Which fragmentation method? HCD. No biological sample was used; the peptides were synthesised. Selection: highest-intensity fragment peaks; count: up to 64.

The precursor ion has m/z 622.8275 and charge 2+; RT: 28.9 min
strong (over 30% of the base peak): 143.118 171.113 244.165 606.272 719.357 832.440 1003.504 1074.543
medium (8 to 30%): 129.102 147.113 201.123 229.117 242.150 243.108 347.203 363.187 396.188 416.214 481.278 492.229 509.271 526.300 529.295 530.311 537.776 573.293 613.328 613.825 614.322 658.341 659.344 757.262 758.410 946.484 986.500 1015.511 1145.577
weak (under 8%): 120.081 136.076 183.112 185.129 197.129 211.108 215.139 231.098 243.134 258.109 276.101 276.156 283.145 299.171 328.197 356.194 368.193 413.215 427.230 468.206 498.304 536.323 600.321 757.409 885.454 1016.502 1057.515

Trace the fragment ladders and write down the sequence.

For precursor m/z 622.8275 and charge 2+: neutral mass 1243.640 Da.

Reading from the C-terminal end, the y series starts at water plus a proton (19.018):
y1 147.113: +128.095 = K
y2 276.156: +129.043 = E
y3 363.187: +87.031 = S
y4 492.229: +129.042 = E
y5 606.272: +114.043 = N
y6 719.357: +113.085 = L/I
y7 832.440: +113.083 = L/I
y8 946.484: +114.044 = N
y9 1003.504: +57.020 = G
y10 1074.543: +71.039 = A
y11 1145.577: +71.034 = A
Last y ion to MH+: 99.07 = V

b ions: N-terminus first, starting mass one proton (1.007):
b2 171.113: +170.106 = possibly A + V, or G + L/I
b3 242.150: +71.037 = A
b4 299.171: +57.021 = G
b5 413.215: +114.044 = N
b6 526.300: +113.085 = L/I

The peptide matched here is VAAGNLLNESEK; its mass is calculated as 1243.641 Da. Note that the steps do not separate L from I.

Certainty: firm, 99%
Matched peaks: 129.102 -> y1-H2O | 143.118 -> a2 | 147.113 -> y1 | 171.113 -> b2 | 242.150 -> b3 | 243.108 -> int AGN | 276.156 -> y2 | 299.171 -> b4 | 356.194 -> int AGNL | 363.187 -> y3 | 396.188 -> b5-NH3 | 413.215 -> b5 | 492.229 -> y4 | 498.304 -> a6 | 509.271 -> b6-NH3 | 526.300 -> b6 | 537.776 -> y10++ | 573.293 -> y11++ | 606.272 -> y5 | 613.825 -> precursor-H2O++ | 614.322 -> precursor-H2O++ isotope | 719.357 -> y6 | 832.440 -> y7 | 946.484 -> y8 | 1003.504 -> y9 | 1057.515 -> y10-NH3 | 1074.543 -> y10 | 1145.577 -> y11